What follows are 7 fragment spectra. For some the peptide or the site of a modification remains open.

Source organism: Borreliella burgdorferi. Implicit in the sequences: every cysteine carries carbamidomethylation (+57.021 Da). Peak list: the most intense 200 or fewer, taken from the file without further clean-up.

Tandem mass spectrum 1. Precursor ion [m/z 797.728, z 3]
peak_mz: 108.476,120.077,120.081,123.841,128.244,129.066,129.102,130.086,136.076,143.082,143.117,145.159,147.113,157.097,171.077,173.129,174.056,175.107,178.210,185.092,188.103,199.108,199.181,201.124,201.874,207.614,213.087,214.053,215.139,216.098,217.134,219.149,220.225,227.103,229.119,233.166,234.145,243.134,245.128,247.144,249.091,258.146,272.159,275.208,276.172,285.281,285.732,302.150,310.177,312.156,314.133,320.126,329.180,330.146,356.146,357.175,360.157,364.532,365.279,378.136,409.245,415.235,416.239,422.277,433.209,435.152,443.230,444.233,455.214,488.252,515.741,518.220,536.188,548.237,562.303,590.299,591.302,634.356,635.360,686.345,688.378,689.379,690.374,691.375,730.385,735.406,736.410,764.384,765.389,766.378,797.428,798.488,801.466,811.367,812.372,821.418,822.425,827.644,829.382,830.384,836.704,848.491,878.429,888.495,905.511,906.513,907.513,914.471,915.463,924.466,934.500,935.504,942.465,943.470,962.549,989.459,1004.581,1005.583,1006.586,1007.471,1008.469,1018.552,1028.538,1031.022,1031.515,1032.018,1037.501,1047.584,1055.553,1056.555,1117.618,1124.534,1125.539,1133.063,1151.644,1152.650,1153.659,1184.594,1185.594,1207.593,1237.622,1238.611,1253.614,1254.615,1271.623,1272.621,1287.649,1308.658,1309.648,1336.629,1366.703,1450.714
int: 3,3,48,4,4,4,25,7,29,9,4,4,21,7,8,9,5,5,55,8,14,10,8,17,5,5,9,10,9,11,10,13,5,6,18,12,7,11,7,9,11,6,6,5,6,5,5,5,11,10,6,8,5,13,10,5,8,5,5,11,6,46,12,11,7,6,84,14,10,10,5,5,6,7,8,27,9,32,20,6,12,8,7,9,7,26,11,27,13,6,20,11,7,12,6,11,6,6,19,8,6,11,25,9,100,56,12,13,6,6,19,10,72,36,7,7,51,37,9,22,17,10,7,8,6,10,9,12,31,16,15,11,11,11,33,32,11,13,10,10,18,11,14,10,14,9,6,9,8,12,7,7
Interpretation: (ac)-IN(deam)DRAESLIESLENPEEVYK (very high)
Formula: C103H163N25O40
Peak identities: 942.465 (b_8), 943.470 (b_8 isotope), 1055.553 (b_9), 136.076 (imm(Y)), 764.384 (y_6), 878.429 (y_7), 129.102 (y_1-H2O), 1007.471 (y_8), 147.113 (y_1), 829.382 (b_7), 1008.469 (y_8 isotope), 1056.555 (b_9 isotope), 1253.614 (b_11-H2O), 1271.623 (b_11), 914.471 (a_8), 1184.594 (b_10), 765.389 (y_6 isotope), 1336.629 (y_11), 811.367 (b_7-H2O), 243.134 (a_2), 310.177 (y_2), 1207.593 (y_10), 455.214 (PEEV internal), 1185.594 (b_10 isotope), 356.146 (PEE internal), 1254.615 (b_11-H2O isotope), 1272.621 (b_11 isotope), 830.384 (b_7 isotope), 989.459 (y_8-H2O), 1366.703 (b_12-H2O), 130.086 (y_1-NH3), 924.466 (b_8-H2O), 409.245 (y_3), 812.372 (b_7-H2O isotope), 915.463 (a_8 isotope), 357.175 (LEN internal)

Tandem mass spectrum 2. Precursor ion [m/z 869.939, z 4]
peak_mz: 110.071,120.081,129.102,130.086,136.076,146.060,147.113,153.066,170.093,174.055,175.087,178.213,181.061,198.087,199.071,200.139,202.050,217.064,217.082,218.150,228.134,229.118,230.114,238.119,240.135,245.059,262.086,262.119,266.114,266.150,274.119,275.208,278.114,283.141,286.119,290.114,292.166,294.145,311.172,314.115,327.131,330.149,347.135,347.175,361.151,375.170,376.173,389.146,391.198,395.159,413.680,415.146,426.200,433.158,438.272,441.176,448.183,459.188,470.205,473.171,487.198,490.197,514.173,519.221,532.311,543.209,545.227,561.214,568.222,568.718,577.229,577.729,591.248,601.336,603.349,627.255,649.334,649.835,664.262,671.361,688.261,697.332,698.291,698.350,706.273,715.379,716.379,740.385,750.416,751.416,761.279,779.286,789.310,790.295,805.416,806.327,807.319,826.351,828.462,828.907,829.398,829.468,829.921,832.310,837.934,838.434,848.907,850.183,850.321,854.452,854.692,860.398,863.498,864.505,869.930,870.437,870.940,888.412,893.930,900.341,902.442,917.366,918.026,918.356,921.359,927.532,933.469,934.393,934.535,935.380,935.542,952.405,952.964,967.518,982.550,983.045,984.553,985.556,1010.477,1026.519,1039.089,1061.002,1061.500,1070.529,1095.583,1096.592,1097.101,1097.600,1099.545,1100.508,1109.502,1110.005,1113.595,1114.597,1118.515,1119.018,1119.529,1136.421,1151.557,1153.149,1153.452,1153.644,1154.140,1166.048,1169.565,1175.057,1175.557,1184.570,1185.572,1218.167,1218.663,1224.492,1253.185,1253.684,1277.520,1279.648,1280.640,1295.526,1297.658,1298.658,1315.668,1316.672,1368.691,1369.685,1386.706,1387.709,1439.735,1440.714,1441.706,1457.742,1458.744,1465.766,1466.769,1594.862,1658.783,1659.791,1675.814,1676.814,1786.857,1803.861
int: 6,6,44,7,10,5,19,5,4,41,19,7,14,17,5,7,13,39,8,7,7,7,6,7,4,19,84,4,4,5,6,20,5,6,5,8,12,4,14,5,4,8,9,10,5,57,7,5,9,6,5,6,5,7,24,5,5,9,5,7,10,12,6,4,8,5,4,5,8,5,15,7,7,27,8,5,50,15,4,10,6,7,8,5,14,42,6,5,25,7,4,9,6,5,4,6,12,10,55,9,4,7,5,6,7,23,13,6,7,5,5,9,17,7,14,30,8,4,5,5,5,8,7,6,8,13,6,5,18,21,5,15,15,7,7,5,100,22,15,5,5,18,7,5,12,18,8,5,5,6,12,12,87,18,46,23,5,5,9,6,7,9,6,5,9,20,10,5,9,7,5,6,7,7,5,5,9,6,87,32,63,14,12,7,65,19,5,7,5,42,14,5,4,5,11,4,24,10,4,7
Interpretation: no peptide assigned

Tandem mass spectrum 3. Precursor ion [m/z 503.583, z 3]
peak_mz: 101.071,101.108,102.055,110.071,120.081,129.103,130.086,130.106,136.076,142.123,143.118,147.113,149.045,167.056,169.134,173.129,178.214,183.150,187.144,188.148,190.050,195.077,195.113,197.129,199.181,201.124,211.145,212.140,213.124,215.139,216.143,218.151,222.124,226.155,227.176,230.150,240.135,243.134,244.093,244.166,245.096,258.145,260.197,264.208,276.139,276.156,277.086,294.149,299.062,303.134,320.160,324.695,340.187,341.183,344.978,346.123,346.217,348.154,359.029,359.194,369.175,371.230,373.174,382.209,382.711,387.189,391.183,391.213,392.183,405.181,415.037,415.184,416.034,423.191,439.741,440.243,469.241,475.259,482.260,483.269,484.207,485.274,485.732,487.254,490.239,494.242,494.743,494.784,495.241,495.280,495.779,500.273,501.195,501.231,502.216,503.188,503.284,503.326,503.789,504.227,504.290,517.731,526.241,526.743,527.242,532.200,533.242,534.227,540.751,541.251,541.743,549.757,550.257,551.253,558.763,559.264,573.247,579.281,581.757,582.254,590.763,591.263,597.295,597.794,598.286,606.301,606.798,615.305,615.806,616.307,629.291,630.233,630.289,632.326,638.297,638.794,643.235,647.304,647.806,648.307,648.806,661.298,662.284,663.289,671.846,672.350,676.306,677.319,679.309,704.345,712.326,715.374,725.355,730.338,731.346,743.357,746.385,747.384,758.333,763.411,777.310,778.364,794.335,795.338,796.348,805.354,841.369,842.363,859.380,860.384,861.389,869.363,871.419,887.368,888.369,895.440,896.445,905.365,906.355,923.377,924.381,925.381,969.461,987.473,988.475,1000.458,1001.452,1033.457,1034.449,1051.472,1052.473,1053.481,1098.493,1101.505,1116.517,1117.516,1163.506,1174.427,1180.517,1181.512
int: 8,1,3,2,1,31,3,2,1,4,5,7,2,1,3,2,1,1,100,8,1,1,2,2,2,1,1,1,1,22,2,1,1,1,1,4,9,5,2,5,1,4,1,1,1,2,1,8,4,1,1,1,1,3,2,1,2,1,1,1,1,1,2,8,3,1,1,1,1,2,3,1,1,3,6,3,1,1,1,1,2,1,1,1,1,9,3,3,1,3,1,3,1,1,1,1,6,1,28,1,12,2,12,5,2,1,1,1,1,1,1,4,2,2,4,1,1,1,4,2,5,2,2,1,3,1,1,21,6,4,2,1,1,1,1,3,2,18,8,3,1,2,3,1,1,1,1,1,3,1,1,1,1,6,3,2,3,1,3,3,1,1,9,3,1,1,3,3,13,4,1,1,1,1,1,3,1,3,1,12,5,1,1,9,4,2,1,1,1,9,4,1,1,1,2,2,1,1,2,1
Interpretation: TILEKEDQQEM(ox)K via the M+1 peak (very high)
Formula: C62H106N16O25S
Peak identities: 187.144 (a_2), 129.103 (y_1-H2O), 215.139 (b_2), 615.305 (y_5-CH4SO), 647.304 (y_10++), 859.380 (y_7-CH4SO), 526.241 (y_8++), 923.377 (y_7), 494.242 (y_8-CH4SO++), 1051.472 (y_8), 240.135 (EK-H2O internal), 987.473 (y_8-CH4SO), 794.335 (y_6), 101.071 (imm(Q)), 188.148 (a_2 isotope), 294.149 (y_2), 647.806 (y_10++ isotope), 147.113 (y_1), 730.338 (y_6-CH4SO), 243.134 (LE internal), 526.743 (y_8++ isotope), 590.763 (y_9++), 924.381 (y_7 isotope), 258.145 (EK internal), 581.757 (y_9-H2O++), 230.150 (y_2-CH4SO), 1052.473 (y_8 isotope), 988.475 (y_8-CH4SO isotope), 616.307 (y_5-CH4SO isotope), 558.763 (y_9-CH4SO++), 860.384 (y_7-CH4SO isotope), 494.743 (y_8-CH4SO++ isotope), 500.273 (LEKE internal), 130.086 (y_1-NH3), 662.284 (y_5-NH3), 648.307 (y_10++ 2nd isotope), 102.055 (imm(E)), 423.191 (y_3), 638.794 (y_10-NH3++), 905.365 (y_7-H2O), 795.338 (y_6 isotope), 679.309 (y_5), 731.346 (y_6-CH4SO isotope), 591.263 (y_9++ isotope), 517.731 (y_8-NH3++), 1116.517 (y_9-CH4SO), 405.181 (y_3-H2O), 1180.517 (y_9), 551.253 (y_4), 199.181 (IL-CO internal), 216.143 (b_2 isotope), 244.093 (DQ internal), 197.129 (b_2-H2O), 373.174 (KED internal), 130.106 (y_1-H2O isotope), 527.242 (y_8++ 2nd isotope), 661.298 (y_5-H2O), 1117.516 (y_9-CH4SO isotope), 582.254 (y_9-H2O++ isotope), 534.227 (y_4-NH3), 925.381 (y_7 2nd isotope), 487.254 (y_4-CH4SO), 277.086 (EM(ox) internal), 1033.457 (y_8-H2O), 371.230 (LEK internal), 359.194 (y_3-CH4SO), 906.355 (y_7-NH3), 663.289 (y_5-NH3 isotope), 387.189 (EKE internal), 1053.481 (y_8 2nd isotope), 1034.449 (y_8-H2O isotope), 559.264 (y_9-CH4SO++ isotope), 502.216 (EKED internal), 501.195 (EDQQ internal), 638.297 (y_10-H2O++), 533.242 (y_4-H2O), 276.139 (y_2-H2O), 495.241 (y_8-CH4SO++ 2nd isotope), 777.310 (y_6-NH3), 861.389 (y_7-CH4SO 2nd isotope), 369.175 (EKE-H2O internal), 648.806 (y_10++ 3rd isotope), 796.348 (y_6 2nd isotope), 501.231 (KEDQ internal), 101.108 (imm(K)), 1181.512 (y_9 isotope), 227.176 (IL internal)

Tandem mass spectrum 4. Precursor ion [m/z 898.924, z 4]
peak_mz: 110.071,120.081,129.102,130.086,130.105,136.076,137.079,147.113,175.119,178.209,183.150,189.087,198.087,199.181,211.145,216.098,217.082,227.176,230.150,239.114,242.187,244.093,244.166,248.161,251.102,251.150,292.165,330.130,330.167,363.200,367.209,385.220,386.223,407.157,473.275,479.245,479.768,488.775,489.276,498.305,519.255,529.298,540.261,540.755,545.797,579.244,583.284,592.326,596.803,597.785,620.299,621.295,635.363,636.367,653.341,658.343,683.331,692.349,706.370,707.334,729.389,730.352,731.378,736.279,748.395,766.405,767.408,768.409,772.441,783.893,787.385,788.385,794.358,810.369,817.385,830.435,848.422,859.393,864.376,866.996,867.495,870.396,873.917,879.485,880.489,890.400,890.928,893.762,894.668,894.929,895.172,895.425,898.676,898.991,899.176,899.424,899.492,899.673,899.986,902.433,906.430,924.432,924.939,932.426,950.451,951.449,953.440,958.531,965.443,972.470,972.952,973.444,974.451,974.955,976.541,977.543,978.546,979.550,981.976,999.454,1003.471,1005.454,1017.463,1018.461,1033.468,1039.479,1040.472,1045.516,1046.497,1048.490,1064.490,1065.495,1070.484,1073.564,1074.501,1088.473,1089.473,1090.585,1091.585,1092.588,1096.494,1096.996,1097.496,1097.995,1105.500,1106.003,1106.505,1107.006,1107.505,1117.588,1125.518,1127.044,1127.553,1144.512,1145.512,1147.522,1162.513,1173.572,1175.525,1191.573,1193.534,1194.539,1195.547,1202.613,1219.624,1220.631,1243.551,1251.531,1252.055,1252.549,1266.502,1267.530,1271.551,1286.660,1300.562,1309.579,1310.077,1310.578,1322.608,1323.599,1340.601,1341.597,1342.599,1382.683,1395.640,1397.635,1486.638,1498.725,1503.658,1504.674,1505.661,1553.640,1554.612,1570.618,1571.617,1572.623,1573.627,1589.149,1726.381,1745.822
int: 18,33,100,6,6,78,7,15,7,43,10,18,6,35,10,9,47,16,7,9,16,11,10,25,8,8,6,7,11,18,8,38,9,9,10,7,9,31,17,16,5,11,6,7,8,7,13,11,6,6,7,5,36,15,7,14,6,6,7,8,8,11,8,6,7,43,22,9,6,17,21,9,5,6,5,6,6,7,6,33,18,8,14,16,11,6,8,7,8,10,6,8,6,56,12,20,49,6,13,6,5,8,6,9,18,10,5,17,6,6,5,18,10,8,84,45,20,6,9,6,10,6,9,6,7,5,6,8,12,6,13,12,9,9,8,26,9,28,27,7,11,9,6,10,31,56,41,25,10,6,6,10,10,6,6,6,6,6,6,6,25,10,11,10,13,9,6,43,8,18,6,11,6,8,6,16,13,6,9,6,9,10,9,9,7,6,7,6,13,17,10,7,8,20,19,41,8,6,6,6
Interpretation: SEIKAEEYNEFYKN(deam)TTFDYENPLMHIHTK (high) / SEIKAEEYNEFYKNTTFDYENPLMHIHTK via the M+1 peak (very low)
Formula: C162H234N38O53S
Peak identities, taking the likeliest candidate: 129.102 (y_1-H2O), 976.541 (y_8), 136.076 (imm(Y)), 1106.003 (b_18++), 217.082 (b_2), 977.543 (y_8 isotope), 766.405 (y_6), 1106.505 (b_18++ isotope), 385.220 (y_3), 635.363 (y_5), 120.081 (imm(F)), 488.775 (y_8++), 1090.585 (y_9), 1091.585 (y_9 isotope), 1107.006 (b_18++ 2nd isotope), 1193.534 (b_10), 248.161 (y_2), 767.408 (y_6 isotope), 787.385 (b_7), 978.546 (y_8 2nd isotope), 950.451 (b_8), 110.071 (imm(H)), 1252.549 (b_20++ isotope), 189.087 (a_2), 489.276 (y_8++ isotope), 958.531 (y_8-H2O), 1504.674 (b_12 isotope), 242.187 (IK internal), 879.485 (y_7), 498.305 (y_4), 636.367 (y_5 isotope), 147.113 (y_1), 658.343 (b_6), 1219.624 (y_10), 1064.490 (b_9), 1503.658 (b_12), 1065.495 (b_9 isotope), 592.326 (PLMHI internal), 244.093 (NE internal), 529.298 (b_5), 880.489 (y_7 isotope), 330.167 (b_3), 1195.547 (b_10 2nd isotope), 894.929 (precursor-NH3++++ isotope), 211.145 (PL internal), 951.449 (b_8 isotope), 1127.044 (y_18++), 1107.505 (b_18++ 3rd isotope), 183.150 (PL-CO internal), 1127.553 (y_18++ isotope), 1505.661 (b_12 2nd isotope), 1194.539 (b_10 isotope), 1202.613 (y_10-NH3), 1341.597 (b_11 isotope), 216.098 (NE-CO internal), 479.768 (y_8-H2O++), 1220.631 (y_10 isotope), 932.426 (b_8-H2O), 768.409 (y_6 2nd isotope), 407.157 (EYN internal), 239.114 (HT internal), 1322.608 (b_11-H2O), 1073.564 (y_9-NH3), 1382.683 (y_11), 1342.599 (b_11 2nd isotope), 386.223 (y_3 isotope), 788.385 (b_7 isotope), 1340.601 (b_11), 895.425 (precursor-NH3++++ 3rd isotope), 251.150 (HI internal), 894.668 (precursor-NH3++++), 924.432 (b_15++), 1045.516 (y_17++), 729.389 (PLMHIH internal), 367.209 (y_3-H2O), 1252.055 (b_20++), 545.797 (y_9++), 137.079 (imm(Y) isotope), 1486.638 (b_12-NH3), 230.150 (y_2-H2O), 330.130 (AEE internal), 479.245 (PLMH internal), 1092.588 (y_9 2nd isotope), 748.395 (y_6-H2O), 1300.562 (b_21-NH3++), 292.165 (YK internal), 1323.599 (b_11-H2O isotope), 979.550 (y_8 3rd isotope), 1048.490 (b_17++), 924.939 (b_15++ isotope), 895.172 (precursor-NH3++++ 2nd isotope), 683.331 (y_11-NH3++), 1175.525 (b_10-H2O), 1191.573 (y_19-H2O++), 130.105 (y_1-H2O isotope), 1745.822 (y_14), 130.086 (y_1-NH3), 1039.479 (b_17-H2O++), 972.952 (y_16-NH3++), 519.255 (MHIH internal)

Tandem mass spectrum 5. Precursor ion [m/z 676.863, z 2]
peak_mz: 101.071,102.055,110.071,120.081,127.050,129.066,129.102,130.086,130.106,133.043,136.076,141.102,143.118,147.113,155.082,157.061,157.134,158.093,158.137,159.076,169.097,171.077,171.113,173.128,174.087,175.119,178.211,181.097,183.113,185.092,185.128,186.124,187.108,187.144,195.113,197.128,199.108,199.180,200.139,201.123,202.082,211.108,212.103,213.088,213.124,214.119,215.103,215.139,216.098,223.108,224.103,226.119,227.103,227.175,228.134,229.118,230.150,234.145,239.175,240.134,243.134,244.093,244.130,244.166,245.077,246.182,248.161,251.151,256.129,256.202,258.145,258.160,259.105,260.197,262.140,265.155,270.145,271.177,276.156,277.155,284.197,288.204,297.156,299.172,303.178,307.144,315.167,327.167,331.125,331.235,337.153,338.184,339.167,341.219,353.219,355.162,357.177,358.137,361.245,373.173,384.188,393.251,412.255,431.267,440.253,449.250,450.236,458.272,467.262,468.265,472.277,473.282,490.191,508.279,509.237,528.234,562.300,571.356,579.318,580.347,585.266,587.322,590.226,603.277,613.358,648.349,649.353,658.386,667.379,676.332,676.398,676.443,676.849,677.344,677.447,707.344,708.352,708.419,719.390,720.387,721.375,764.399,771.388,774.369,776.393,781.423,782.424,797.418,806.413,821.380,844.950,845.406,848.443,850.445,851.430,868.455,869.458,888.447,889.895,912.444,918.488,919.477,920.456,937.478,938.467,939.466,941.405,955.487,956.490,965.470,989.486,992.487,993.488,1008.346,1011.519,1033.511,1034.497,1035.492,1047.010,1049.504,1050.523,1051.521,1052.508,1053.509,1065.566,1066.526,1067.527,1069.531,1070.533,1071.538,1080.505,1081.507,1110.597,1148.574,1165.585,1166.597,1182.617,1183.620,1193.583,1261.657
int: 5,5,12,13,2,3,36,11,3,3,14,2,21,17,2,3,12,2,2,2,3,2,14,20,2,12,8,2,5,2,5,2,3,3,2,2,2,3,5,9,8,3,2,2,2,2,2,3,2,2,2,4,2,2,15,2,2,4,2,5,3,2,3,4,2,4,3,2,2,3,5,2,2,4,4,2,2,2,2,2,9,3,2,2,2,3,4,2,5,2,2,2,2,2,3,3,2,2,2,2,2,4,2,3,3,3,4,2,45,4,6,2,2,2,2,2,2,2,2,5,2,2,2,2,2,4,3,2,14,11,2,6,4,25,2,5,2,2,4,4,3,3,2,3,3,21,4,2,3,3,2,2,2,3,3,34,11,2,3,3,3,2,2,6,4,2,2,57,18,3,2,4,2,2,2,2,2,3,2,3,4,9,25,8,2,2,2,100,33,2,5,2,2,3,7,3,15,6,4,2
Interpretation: (ac)-KLNSDMKAIYK (high)
Formula: C60H101N15O18S
Peak identities: 1069.531 (y_9), 955.487 (y_8), 467.262 (b_4-H2O), 129.102 (y_1-H2O), 868.455 (y_7), 1070.533 (y_9 isotope), 1052.508 (y_9-NH3), 143.118 (a_1), 956.490 (y_8 isotope), 147.113 (y_1), 1182.617 (y_10), 228.134 (LN internal), 136.076 (imm(Y)), 171.113 (b_1), 157.134 (AI-CO internal), 130.086 (y_1-NH3), 869.458 (y_7 isotope), 1051.521 (y_9-H2O), 284.197 (b_2), 202.082 (NS internal), 1053.509 (y_9-NH3 isotope), 1165.585 (y_10-NH3), 1183.620 (y_10 isotope), 937.478 (y_8-H2O), 200.139 (KA internal), 185.128 (AI internal), 315.167 (LNS internal), 468.265 (b_4-H2O isotope), 938.467 (y_8-NH3), 256.202 (a_2), 851.430 (y_7-NH3), 850.445 (y_7-H2O), 1166.597 (y_10-NH3 isotope), 130.106 (y_1-H2O isotope), 174.087 (NS-CO internal), 297.156 (LNS-H2O internal), 277.155 (IY internal), 1071.538 (y_9 2nd isotope), 158.137 (AI-CO internal isotope), 939.466 (y_8-NH3 isotope)

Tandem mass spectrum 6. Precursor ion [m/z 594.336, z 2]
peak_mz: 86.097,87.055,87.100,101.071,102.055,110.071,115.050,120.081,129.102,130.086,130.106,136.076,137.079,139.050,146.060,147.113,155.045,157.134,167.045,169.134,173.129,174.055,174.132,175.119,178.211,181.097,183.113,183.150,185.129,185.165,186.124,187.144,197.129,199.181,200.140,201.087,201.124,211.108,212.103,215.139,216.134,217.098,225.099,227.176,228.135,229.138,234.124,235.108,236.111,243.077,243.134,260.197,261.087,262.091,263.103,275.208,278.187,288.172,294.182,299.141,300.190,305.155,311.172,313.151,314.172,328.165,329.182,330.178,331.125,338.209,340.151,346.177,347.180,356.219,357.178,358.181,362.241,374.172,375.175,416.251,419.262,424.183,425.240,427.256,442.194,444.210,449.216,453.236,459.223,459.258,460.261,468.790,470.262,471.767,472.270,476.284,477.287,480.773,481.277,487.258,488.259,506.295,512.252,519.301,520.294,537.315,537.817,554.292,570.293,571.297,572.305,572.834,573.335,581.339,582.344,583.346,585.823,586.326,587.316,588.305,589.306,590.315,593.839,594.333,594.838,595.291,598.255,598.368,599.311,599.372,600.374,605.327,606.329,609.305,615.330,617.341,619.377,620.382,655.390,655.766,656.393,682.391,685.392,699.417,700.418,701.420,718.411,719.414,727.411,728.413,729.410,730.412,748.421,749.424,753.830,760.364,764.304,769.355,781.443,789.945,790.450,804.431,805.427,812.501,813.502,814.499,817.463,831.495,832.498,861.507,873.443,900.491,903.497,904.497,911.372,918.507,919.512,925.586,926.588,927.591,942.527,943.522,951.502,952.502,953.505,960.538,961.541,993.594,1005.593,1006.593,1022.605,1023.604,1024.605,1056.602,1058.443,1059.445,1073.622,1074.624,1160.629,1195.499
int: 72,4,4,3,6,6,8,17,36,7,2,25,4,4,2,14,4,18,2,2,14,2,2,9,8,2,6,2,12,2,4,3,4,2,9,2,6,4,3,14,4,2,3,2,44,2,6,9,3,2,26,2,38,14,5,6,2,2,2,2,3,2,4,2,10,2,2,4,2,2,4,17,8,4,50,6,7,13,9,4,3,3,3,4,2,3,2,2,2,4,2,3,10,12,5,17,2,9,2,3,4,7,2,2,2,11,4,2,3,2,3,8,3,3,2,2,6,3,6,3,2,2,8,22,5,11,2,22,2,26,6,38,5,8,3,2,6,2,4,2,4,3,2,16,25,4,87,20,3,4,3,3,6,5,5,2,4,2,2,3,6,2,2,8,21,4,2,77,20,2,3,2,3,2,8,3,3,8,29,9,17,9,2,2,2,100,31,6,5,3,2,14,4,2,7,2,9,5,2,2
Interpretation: (ac)-AIEILENSKK via the M+1 peak (high)
Formula: C52H91N13O18
Peak identities: 960.538 (y_8), 718.411 (y_6), 831.495 (y_7), 86.097 (imm(L/I)), 357.178 (LEN internal), 605.327 (y_5), 129.102 (y_1-H2O), 961.541 (y_8 isotope), 243.134 (IE internal), 594.333 (precursor++ isotope), 719.414 (y_6 isotope), 832.498 (y_7 isotope), 476.284 (y_4), 942.527 (y_8-H2O), 215.139 (IE-CO internal), 147.113 (y_1), 471.767 (y_8-H2O++), 537.315 (y_9++), 470.262 (ILEN internal), 480.773 (y_8++), 943.522 (y_8-H2O isotope), 1073.622 (y_9), 593.839 (precursor++), 130.086 (y_1-NH3), 362.241 (y_3), 275.208 (y_2), 358.181 (LEN internal isotope), 587.316 (y_5-H2O), 102.055 (imm(E)), 606.329 (y_5 isotope), 472.270 (y_8-H2O++ isotope), 594.838 (precursor++ 2nd isotope), 1074.624 (y_9 isotope), 87.100 (imm(L/I) isotope), 416.251 (y_7++), 356.219 (IEI internal), 87.055 (imm(N)), 216.134 (SK internal), 459.258 (y_4-NH3), 537.817 (y_9++ isotope), 330.178 (NSK internal), 588.305 (y_5-NH3), 444.210 (LENS internal), 130.106 (y_1-H2O isotope), 338.209 (IEI-H2O internal), 481.277 (y_8++ isotope), 460.261 (y_4-NH3 isotope), 477.287 (y_4 isotope), 1056.602 (y_9-NH3), 199.181 (IL-CO internal), 227.176 (IL internal), 589.306 (y_5-NH3 isotope), 331.125 (ENS internal), 459.223 (ENSK internal)

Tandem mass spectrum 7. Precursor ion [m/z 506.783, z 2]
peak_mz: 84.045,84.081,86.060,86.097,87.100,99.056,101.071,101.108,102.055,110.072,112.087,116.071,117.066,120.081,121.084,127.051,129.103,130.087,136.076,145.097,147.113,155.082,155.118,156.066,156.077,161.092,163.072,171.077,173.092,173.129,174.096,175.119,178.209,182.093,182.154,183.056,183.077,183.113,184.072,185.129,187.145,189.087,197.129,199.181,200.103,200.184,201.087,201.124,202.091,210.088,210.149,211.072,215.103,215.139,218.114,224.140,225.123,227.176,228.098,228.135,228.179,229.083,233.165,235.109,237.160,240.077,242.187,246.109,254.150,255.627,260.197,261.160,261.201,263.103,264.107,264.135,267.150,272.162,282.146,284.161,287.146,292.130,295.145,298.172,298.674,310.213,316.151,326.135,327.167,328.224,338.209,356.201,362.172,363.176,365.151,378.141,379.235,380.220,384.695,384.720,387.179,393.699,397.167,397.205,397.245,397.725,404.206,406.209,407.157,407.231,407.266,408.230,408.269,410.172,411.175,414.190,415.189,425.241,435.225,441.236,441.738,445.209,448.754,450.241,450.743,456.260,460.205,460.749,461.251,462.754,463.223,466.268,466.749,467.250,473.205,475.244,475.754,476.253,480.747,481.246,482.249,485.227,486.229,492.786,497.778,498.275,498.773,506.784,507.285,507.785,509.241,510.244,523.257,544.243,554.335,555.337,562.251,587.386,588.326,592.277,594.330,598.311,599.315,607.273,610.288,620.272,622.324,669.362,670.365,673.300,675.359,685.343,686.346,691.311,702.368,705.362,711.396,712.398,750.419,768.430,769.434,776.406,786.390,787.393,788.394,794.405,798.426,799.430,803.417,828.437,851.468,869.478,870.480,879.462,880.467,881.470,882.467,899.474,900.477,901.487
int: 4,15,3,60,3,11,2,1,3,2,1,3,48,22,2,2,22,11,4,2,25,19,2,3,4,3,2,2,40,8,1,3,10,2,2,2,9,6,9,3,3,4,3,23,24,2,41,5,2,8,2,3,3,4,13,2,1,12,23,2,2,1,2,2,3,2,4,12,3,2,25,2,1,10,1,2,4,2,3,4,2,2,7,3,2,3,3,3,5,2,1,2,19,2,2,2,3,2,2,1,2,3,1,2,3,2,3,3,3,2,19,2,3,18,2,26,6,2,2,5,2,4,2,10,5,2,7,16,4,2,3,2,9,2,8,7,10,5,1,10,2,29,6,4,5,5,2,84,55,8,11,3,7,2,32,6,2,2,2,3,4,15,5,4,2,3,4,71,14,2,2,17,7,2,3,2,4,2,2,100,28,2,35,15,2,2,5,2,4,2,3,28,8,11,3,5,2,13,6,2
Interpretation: (ac)-VTVFN(deam)FLK via the M+2 peak (very high)
Formula: C50H75N9O13
Peak identities: 768.430 (y_6), 669.362 (y_5), 86.097 (imm(L/I)), 869.478 (y_7), 769.434 (y_6 isotope), 147.113 (y_1), 260.197 (y_2), 120.081 (imm(F)), 129.103 (y_1-H2O), 407.266 (y_3), 362.172 (VFN(deam) internal), 410.172 (FN(deam)F internal), 84.081 (imm(K-NH3)), 670.365 (y_5 isotope), 130.087 (y_1-NH3), 509.241 (VFN(deam)F internal), 870.480 (y_7 isotope), 523.257 (FN(deam)FL internal), 215.139 (a_2), 242.187 (y_2-H2O), 851.468 (y_7-H2O), 87.100 (imm(L/I) isotope), 510.244 (VFN(deam)F internal isotope), 463.223 (TVFN(deam) internal), 408.269 (y_3 isotope), 411.175 (FN(deam)F internal isotope), 121.084 (imm(F) isotope), 363.176 (VFN(deam) internal isotope), 101.108 (imm(K)), 225.123 (b_2-H2O), 261.201 (y_2 isotope), 384.720 (y_6++)